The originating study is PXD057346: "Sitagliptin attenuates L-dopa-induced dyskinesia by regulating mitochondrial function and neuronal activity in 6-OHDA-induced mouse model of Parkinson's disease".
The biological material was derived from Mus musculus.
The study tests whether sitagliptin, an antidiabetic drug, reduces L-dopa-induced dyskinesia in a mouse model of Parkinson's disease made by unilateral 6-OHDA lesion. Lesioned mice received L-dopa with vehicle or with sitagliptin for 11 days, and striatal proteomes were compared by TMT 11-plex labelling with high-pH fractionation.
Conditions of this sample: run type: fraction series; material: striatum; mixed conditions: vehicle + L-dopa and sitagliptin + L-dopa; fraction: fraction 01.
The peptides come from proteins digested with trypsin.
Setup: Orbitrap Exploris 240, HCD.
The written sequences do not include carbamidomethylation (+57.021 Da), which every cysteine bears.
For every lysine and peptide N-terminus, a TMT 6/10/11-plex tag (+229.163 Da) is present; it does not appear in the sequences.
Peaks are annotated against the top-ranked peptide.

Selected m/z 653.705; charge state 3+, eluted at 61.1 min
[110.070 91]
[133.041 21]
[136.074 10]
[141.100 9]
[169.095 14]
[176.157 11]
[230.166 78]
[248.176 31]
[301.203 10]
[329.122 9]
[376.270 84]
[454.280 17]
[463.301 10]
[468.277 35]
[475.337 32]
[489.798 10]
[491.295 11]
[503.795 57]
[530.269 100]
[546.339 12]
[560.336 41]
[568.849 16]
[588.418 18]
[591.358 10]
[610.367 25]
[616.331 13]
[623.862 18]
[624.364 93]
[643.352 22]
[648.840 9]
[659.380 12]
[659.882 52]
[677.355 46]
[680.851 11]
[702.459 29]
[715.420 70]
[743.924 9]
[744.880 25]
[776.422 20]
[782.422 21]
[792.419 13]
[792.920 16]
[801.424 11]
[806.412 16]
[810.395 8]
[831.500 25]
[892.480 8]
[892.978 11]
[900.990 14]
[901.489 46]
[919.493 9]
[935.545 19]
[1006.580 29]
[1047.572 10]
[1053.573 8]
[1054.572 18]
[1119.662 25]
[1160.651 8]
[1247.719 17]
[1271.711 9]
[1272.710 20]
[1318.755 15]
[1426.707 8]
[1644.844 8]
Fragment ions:
mz,ion
376.270,y1
491.295,y2
677.355,y4
776.422,y5
1047.572,y8
1160.651,y9
715.420,y11²⁺
301.203,b1
530.269,b3
643.352,b4
792.419,b13²⁺
782.422,b5-NH3
1053.573,b8-NH3
230.166,cleaved tag
792.920,b13²⁺ M+1
Likeliest peptide: ANDIRIGTLVGEDK
Conf.: 0.99
Modified residues: only the fixed ones
Theoretical neutral mass: 1958.1202 Da
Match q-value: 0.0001
Protein's organism: Mus musculus
Stretches of unproven order: N2-D3, G7-L9, G11-E12